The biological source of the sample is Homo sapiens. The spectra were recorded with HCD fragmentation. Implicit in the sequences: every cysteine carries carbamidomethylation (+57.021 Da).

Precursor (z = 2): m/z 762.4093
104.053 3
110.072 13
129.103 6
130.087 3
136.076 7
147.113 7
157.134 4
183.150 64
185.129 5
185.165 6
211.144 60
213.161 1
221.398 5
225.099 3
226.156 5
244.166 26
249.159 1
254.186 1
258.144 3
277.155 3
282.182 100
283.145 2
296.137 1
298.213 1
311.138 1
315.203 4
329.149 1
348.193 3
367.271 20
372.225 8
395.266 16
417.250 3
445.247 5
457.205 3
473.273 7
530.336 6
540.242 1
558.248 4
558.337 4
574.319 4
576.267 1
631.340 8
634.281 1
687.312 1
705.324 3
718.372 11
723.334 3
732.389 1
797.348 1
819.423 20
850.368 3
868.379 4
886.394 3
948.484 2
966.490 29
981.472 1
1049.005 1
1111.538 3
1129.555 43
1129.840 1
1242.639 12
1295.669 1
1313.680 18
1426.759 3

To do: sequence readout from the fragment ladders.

Given a precursor m/z of 762.4093 and a charge of 2+, the neutral mass equals 1522.804 Da.

y ions read from the C-terminal end; the starting point is water plus a proton (19.018):
y1 147.113: +128.095 = K
y2 244.166: +97.053 = P
y3 315.203: +71.037 = A
y4 372.225: +57.022 = G
y5 473.273: +101.048 = T
y6 574.319: +101.046 = T
y7 631.340: +57.021 = G
y8 718.372: +87.032 = S
y9 819.423: +101.051 = T
y10 966.490: +147.067 = F
y11 1129.555: +163.065 = Y
y12 1242.639: +113.084 = L/I
y13 1313.680: +71.041 = A
y14 1426.759: +113.079 = L/I
Last y ion to MH+: 97.05 = P

Beginning at a proton (1.007), read the b ions from the N-terminus:
b2 211.144: +210.137 = possibly L/I + P
b3 282.182: +71.038 = A
b4 395.266: +113.084 = L/I

matched_peptide = PLAIYFTSGTTGAPK; calculated_mass = 1522.803 Da. Note that the steps do not separate L from I.

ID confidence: confident
What each peak is: 147.113 [y1], 244.166 [y2], 315.203 [y3], 372.225 [y4], 473.273 [y5], 574.319 [y6], 631.340 [y7], 718.372 [y8], 819.423 [y9], 966.490 [y10], 1129.555 [y11], 1242.639 [y12], 1313.680 [y13], 1426.759 [y14], 211.144 [b2], 282.182 [b3], 395.266 [b4], 129.103 [y1-H2O], 130.087 [y1-NH3], 226.156 [y2-H2O], 948.484 [y10-H2O], 1111.538 [y11-H2O], 1295.669 [y13-H2O], 183.150 [a2], 254.186 [a3], 367.271 [a4], 157.134 [internal LA-CO], 185.129 [internal LA], 249.159 [internal IY-CO], 277.155 [internal IY], 283.145 [internal YF-CO], 298.213 [internal LAI], 311.138 [internal YF], 348.193 [internal AIY], 136.076 [immonium Y]